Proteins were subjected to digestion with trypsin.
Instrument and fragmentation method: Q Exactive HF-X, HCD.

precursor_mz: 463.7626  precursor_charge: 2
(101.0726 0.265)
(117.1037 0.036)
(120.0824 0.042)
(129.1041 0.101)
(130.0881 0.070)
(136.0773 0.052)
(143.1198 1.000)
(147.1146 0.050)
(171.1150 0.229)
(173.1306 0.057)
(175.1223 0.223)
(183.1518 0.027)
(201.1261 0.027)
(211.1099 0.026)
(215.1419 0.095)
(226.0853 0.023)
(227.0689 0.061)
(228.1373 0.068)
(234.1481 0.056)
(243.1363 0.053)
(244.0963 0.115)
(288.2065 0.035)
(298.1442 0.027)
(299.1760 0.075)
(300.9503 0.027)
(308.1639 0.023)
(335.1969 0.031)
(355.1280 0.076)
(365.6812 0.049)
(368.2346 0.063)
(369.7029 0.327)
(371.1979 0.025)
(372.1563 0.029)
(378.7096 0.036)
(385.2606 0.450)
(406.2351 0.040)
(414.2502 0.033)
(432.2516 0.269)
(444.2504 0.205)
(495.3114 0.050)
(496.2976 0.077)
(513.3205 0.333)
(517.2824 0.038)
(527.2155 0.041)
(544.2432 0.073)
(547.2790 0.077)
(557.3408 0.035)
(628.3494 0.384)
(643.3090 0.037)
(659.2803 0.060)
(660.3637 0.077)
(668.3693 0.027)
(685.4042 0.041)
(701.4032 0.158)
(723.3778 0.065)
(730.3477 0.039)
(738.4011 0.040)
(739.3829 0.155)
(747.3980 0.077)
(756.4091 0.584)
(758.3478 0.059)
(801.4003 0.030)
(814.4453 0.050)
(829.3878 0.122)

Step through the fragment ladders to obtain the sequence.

Precursor record: m/z 463.7626 | charge 2+ | neutral mass 925.511 Da.

y ions: C-terminus first, starting mass water plus a proton (19.018):
y1 175.1223: +156.1045 = R
y2 288.2065: +113.0842 = L/I
y3 385.2606: +97.0541 = P
y4 513.3205: +128.0599 = Q
y5 628.3494: +115.0289 = D
y6 756.4091: +128.0597 = Q
End of the y ladder to MH+: 170.11 = a gap, perhaps A + V, or G + L/I

The b-ion series, read from the N-terminus, with a start of 1.007 (one proton):
b2 171.1150: +170.1077 = a gap, perhaps A + V, or G + L/I
b3 299.1760: +128.0610 = Q

Partial sequence: [170.1077]QDQPLR. Leu and Ile weigh the same, so both are written L.

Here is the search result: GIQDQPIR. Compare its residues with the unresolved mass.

170.1077: GI, 170.106 by calculation
The whole peptide comes to 925.498 Da, against 925.511 measured.

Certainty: 0.99
Explained peaks: 175.1223 y1, 288.2065 y2, 385.2606 y3, 513.3205 y4, 628.3494 y5, 756.4091 y6, 378.7096 y6++, 171.1150 b2, 299.1760 b3, 368.2346 y3-NH3, 495.3114 y4-H2O, 496.2976 y4-NH3, 738.4011 y6-H2O, 739.3829 y6-NH3, 369.7029 y6-H2O++, 143.1198 a2, 244.0963 internal QD, 372.1563 internal QDQ, 101.0726 Imm-Q
Likely interfering peptide: DKEGNVSLDPTSK, 3+, precursor 463.91. Ions: 147.1146 y1, 234.1481 y2, 335.1969 y3, 432.2516 y4, 544.2432 b5, 547.2790 y5, 643.3090 b6, 660.3637 y6, 730.3477 b7, 747.3980 y7